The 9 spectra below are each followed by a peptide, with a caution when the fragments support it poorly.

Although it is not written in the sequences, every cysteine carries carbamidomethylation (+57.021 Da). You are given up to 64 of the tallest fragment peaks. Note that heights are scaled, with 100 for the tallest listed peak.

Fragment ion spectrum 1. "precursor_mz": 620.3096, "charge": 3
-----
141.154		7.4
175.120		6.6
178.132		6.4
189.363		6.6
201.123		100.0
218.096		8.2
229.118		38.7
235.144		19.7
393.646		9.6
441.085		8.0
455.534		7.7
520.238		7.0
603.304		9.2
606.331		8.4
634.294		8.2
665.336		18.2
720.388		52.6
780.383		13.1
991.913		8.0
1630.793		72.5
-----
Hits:
1. DLATEAFYIN(+0.98)QNFRR | 65%
2. DLATEAFYINQN(+0.98)FRR | 10%
3. another sequence or form | 25%
Ion assignments (first sequence): 175.120 [y1] | 720.388 [y5] | 665.336 [y10^2] | 780.383 [y12^2] | 1630.793 [y13] | 229.118 [b2] | 201.123 [a2] | 520.238 [int YIN(+0.98)Q]

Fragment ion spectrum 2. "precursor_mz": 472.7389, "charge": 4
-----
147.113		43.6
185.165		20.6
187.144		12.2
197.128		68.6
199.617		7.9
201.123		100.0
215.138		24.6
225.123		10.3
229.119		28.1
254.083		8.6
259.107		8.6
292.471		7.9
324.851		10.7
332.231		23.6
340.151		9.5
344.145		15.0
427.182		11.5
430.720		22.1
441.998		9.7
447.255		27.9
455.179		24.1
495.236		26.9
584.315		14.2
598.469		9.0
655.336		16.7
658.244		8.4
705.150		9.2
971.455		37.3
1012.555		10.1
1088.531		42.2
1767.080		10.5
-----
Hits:
1. ELDDLTLVEFEHN(+0.98)GKK | 90%
Bonds covered: 7 of 15
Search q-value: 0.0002
Source protein: rRNA biogenesis protein RRP5 (let-716, Q18038)
Ion assignments: 147.113 [y1] | 332.231 [y3] | 447.255 [y4] | 584.315 [y5] | 430.720 [y7^2] | 495.236 [y8^2] | 1088.531 [y9] | 971.455 [y8-H2O] | 225.123 [b2-H2O] | 340.151 [b3-H2O] | 455.179 [b4-H2O] | 215.138 [a2] | 201.123 [int LD-CO] | 229.119 [int LD] | 344.145 [int LDD]

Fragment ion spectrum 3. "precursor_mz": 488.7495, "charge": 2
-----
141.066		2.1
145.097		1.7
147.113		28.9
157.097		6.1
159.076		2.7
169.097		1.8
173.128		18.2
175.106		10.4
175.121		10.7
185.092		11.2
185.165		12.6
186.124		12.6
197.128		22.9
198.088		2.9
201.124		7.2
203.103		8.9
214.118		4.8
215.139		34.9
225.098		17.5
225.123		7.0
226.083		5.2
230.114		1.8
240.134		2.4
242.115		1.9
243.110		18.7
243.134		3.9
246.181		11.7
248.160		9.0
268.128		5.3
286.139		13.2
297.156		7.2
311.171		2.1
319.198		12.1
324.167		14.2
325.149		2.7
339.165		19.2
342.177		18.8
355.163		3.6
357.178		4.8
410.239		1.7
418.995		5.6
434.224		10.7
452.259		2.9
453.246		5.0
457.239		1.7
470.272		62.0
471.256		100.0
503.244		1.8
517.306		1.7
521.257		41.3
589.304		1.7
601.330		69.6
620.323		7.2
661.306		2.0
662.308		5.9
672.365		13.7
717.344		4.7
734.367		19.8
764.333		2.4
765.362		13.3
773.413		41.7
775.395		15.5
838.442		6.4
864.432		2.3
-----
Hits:
1. EINVSN(+0.98)ATK | 99%
Bonds covered: 7 of 8
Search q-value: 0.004
Source protein: Aspartate--tRNA ligase, cytoplasmic (dars-1, Q03577)
Ion assignments: 147.113 [y1] | 248.160 [y2] | 319.198 [y3] | 434.224 [y4] | 521.257 [y5] | 620.323 [y6] | 734.367 [y7] | 243.134 [b2] | 357.178 [b3] | 503.244 [y5-H2O] | 717.344 [y7-NH3] | 225.123 [b2-H2O] | 339.165 [b3-H2O] | 215.139 [a2]

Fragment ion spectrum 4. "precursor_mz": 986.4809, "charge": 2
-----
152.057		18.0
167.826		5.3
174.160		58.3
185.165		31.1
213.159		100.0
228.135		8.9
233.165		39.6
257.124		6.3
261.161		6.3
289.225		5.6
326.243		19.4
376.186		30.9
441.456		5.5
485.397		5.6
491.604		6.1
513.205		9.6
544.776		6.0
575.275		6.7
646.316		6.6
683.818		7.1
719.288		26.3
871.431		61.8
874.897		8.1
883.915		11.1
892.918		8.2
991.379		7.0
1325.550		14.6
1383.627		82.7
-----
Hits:
1. VIIFDPDWNPQADNQAK selected as M+1 | 90%
Bonds covered: 6 of 16
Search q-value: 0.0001
Source protein: DNA repair and recombination protein RAD54-like (csb-1, Q93781)
Ion assignments: 575.275 [y5] | 646.316 [y6] | 871.431 [y8] | 1383.627 [y12] | 213.159 [b2] | 326.243 [b3] | 185.165 [a2] | 233.165 [int IF-CO] | 261.161 [int IF] | 376.186 [int IFD] | 513.205 [int PDWN]

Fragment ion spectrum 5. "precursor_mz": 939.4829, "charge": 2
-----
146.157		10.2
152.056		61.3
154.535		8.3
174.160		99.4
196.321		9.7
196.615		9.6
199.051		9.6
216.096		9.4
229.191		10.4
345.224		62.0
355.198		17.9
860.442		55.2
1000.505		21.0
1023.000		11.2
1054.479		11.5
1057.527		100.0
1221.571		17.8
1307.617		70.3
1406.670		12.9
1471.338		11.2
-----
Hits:
1. ATLSVVSYGPQEVSN(+0.98)GLR | 90%
Bonds covered: 4 of 17
Source protein: Basement membrane proteoglycan (unc-52, Q06561)
Ion assignments: 345.224 [y3] | 1000.505 [y9] | 1057.527 [y10] | 1307.617 [y12] | 355.198 [b4-H2O] | 860.442 [b9-H2O]

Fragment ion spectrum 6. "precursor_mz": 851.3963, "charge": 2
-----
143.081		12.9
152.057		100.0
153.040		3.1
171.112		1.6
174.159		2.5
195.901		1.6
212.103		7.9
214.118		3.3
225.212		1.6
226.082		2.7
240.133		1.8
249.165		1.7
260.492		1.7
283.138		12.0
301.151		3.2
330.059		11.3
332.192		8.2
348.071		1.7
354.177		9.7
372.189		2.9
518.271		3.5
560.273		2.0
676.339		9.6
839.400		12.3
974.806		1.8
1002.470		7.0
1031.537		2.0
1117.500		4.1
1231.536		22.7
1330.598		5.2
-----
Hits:
1. AAASAVNDYYGTWGQK | 99%
Bonds covered: 11 of 15
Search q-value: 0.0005
Source protein: C3H1-type domain-containing protein (CELE_Y53G8AR.9, Q9N3F7)
Ion assignments: 332.192 [y3] | 518.271 [y4] | 676.339 [y6] | 839.400 [y7] | 1002.470 [y8] | 1117.500 [y9] | 1231.536 [y10] | 1330.598 [y11] | 143.081 [b2] | 214.118 [b3] | 301.151 [b4] | 372.189 [b5] | 283.138 [b4-H2O] | 354.177 [b5-H2O] | 171.112 [int AV]

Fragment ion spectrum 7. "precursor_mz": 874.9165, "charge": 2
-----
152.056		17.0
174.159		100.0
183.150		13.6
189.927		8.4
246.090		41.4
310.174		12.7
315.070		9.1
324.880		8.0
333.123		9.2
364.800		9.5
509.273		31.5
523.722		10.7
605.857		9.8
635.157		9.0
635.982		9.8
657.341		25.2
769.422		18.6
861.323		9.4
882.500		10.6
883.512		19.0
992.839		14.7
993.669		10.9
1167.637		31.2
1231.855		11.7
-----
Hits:
1. MNSSCADVLLFAQYK selected as M+2 | 99%
Bonds covered: 7 of 14
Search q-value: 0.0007
Source protein: Pre-mRNA-splicing factor 8 homolog (prp-8, P34369)
Ion assignments: 310.174 [y2] | 509.273 [y4] | 769.422 [y6] | 882.500 [y7] | 1167.637 [y10] | 246.090 [b2] | 333.123 [b3]

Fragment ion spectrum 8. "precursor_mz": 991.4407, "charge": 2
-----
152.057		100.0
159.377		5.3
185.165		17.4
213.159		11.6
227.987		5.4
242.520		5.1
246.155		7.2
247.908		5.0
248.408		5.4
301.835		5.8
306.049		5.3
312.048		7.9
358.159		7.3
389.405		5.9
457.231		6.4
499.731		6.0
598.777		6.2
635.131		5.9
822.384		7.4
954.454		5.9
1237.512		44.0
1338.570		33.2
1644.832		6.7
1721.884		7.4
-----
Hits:
1. VIEDWTGGSSSQEDEDVK selected as M+1 | 60%
2. another sequence or form | 40%
Ion assignments: 1237.512 [y12] | 1338.570 [y13] | 213.159 [b2] | 457.231 [b4] | 185.165 [a2] | 358.159 [int IED]

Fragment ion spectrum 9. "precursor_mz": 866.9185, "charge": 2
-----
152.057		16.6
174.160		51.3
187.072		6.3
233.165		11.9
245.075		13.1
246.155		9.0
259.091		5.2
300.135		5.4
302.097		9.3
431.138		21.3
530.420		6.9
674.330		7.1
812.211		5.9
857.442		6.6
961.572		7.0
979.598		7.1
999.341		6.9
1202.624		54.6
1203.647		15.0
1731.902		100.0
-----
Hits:
1. DADEVPPENVLFVCK selected as M+1 | 90%
Bonds covered: 4 of 14
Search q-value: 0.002
Source protein: Peptidyl-prolyl cis-trans isomerase sig-7 (sig-7, G5EEW6)
Ion assignments: 1202.624 [y10] | 187.072 [b2] | 302.097 [b3] | 431.138 [b4]

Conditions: The sample derives from Caenorhabditis elegans. Cleaved with trypsin. These spectra were measured on Q Exactive. Processing: isotope clusters collapsed and converted to charge 1; other peaks left as measured.